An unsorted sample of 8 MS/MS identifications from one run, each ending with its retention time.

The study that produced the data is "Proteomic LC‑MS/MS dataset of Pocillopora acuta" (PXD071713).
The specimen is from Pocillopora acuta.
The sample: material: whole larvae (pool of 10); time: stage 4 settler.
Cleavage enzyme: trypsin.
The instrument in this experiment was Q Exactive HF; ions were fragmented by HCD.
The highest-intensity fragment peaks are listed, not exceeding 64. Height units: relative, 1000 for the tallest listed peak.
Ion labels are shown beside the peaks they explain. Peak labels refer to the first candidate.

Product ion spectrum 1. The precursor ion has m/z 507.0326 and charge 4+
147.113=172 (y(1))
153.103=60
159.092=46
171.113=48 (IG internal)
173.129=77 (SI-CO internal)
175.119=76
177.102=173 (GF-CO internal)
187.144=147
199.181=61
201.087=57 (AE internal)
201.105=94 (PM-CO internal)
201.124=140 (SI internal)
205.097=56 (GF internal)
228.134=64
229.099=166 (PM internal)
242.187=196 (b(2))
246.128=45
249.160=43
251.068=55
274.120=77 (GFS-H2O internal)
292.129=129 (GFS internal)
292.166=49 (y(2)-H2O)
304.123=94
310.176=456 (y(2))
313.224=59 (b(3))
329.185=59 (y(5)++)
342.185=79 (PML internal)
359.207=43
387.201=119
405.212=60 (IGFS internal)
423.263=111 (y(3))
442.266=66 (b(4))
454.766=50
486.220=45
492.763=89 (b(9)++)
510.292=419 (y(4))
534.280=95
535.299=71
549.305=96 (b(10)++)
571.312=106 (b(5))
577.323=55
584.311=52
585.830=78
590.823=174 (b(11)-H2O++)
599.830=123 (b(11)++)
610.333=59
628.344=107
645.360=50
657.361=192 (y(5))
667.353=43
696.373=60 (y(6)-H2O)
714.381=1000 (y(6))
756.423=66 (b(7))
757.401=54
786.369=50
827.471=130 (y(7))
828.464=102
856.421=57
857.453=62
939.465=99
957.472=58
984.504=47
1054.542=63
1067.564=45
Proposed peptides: {"LKAEEGKPMLTIGFSIYK": 0.99}
RT: 35.0 min

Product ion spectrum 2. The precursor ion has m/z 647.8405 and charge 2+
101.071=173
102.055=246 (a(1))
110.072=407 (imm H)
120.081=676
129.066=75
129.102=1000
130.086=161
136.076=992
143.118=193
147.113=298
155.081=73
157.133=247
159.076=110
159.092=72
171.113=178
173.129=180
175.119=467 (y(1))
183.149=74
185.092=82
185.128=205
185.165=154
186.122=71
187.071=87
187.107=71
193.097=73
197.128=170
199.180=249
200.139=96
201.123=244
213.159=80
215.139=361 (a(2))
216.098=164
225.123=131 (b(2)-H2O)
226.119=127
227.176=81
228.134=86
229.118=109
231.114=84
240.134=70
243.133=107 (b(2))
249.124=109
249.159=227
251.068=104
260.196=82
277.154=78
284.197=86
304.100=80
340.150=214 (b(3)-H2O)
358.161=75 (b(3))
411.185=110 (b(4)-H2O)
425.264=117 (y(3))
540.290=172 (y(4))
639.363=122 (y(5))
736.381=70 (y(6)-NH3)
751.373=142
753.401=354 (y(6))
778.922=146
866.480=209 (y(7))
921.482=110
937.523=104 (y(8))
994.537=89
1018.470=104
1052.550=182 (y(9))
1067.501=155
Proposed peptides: {"ELDALNVDLHR": 0.99}
RT: 28.8 min

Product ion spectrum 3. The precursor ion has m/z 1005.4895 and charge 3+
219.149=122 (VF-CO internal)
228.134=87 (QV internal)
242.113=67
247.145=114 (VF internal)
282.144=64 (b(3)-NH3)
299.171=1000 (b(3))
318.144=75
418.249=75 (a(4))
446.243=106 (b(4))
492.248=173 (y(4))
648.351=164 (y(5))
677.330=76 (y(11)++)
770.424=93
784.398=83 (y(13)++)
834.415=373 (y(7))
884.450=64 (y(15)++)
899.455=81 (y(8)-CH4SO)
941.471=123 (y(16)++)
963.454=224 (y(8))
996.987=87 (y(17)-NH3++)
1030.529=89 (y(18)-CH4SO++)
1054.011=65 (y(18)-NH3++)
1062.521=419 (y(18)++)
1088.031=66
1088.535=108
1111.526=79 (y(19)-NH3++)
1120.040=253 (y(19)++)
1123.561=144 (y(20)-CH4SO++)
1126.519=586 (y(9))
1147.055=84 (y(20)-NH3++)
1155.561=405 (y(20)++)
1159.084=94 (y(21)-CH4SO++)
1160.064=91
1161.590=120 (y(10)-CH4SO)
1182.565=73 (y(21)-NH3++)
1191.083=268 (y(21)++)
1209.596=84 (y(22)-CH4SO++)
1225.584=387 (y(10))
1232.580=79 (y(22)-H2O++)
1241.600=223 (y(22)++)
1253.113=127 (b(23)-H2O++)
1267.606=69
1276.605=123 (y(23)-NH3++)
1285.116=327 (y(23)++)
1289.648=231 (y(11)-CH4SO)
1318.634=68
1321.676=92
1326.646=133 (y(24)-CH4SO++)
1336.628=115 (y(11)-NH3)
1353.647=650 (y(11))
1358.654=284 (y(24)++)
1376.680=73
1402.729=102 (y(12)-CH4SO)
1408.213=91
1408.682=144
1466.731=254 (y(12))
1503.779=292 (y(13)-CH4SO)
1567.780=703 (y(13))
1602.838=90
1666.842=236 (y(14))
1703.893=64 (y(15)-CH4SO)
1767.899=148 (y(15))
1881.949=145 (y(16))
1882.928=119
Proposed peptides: {"AQVFSTAADNQNTVTIQVYEGERPM[Oxidation]TK": 0.99}
RT: 29.7 min

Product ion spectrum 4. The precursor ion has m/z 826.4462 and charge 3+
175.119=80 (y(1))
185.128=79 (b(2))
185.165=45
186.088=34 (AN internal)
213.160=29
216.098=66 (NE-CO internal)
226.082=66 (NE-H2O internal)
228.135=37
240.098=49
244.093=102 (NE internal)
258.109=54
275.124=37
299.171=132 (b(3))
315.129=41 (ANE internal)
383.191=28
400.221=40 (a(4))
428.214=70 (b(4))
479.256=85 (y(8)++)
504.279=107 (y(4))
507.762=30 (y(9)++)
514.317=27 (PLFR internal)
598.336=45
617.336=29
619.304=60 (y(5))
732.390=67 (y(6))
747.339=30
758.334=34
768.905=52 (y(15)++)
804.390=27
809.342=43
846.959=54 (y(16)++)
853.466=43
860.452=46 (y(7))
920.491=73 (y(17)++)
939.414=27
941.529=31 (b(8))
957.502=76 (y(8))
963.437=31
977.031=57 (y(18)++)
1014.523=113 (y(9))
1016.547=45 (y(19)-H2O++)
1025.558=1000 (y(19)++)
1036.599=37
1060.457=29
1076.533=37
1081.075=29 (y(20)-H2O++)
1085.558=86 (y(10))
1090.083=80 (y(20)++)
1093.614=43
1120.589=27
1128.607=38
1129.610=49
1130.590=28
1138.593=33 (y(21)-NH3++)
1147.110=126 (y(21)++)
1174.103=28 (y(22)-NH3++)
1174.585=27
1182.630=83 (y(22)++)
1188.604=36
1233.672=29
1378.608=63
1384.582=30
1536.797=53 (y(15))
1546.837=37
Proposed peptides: {"IANEPLFRPPSGIAGPQLDTVER": 0.99}
RT: 36.3 min

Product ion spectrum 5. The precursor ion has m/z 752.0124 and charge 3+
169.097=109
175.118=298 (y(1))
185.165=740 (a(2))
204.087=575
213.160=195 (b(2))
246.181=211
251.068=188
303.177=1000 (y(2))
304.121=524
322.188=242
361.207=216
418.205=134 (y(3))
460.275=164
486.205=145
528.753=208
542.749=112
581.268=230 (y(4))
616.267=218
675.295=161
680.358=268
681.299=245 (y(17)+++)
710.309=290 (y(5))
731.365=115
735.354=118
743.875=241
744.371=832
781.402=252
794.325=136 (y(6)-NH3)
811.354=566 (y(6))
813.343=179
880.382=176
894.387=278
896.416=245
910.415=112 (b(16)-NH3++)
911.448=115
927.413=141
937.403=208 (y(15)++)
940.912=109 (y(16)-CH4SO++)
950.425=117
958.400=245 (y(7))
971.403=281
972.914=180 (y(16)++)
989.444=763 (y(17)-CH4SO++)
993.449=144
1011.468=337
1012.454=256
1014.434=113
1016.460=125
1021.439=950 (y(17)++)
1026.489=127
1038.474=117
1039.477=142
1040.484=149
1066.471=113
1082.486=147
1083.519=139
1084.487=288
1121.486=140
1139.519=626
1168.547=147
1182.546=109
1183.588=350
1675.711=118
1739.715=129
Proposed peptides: {"LVPADDREETGLM[Oxidation]TEYDQR": 0.99}
RT: 23.0 min

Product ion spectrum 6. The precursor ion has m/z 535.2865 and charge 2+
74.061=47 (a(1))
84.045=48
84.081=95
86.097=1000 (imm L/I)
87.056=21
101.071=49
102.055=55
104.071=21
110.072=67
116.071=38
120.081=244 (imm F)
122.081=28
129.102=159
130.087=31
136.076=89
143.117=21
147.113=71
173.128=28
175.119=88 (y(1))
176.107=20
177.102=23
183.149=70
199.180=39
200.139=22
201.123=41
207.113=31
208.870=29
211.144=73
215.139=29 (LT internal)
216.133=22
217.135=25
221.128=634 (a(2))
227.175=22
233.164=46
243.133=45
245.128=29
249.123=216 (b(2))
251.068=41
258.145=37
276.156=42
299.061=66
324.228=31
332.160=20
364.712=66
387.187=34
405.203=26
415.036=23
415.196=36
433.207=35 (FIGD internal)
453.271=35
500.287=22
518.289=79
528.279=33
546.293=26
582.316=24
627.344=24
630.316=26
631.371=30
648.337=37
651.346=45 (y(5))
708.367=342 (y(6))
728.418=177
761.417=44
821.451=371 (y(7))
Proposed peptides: {"TFIGDFLTR": 0.98}
RT: 40.3 min

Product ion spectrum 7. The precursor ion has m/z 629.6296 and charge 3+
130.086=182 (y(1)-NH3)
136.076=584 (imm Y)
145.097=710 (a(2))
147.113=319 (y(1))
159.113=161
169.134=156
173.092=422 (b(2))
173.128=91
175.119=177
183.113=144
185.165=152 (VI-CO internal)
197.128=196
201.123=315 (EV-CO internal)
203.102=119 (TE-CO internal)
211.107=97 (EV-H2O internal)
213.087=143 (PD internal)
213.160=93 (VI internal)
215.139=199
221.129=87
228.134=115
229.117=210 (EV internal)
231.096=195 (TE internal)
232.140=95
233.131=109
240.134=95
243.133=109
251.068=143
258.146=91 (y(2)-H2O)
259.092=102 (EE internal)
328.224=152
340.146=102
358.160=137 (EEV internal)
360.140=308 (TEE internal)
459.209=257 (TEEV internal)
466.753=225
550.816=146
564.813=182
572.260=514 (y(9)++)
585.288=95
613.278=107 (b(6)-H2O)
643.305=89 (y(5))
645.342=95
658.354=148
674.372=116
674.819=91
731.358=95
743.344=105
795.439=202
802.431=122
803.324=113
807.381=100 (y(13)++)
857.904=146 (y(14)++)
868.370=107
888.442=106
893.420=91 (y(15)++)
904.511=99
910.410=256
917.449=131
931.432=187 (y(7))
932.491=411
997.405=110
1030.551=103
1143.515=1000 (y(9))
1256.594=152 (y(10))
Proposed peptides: {"TATEEVIPDKC[Carbamidomethyl]GYFEK": 0.99}
RT: 26.0 min

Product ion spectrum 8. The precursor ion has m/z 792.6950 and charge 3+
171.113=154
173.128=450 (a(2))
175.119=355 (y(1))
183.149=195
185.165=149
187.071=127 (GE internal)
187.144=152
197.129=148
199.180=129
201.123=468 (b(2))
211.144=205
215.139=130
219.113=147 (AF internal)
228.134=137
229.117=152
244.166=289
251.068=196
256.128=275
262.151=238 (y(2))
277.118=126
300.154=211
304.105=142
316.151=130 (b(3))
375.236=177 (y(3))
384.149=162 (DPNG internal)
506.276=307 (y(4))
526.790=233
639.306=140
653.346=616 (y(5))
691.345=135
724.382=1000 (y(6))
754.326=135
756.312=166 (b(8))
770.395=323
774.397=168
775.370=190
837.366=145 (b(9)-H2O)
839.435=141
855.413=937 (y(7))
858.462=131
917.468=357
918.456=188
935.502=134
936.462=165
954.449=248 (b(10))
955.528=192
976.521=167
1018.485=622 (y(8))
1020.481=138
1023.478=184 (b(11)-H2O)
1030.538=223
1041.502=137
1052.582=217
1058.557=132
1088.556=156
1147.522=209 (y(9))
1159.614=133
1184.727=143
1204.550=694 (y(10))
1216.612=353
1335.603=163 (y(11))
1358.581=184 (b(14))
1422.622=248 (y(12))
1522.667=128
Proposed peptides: {"TVDPNGDGVVSMGEYMAFMISR": 0.99}
RT: 52.5 min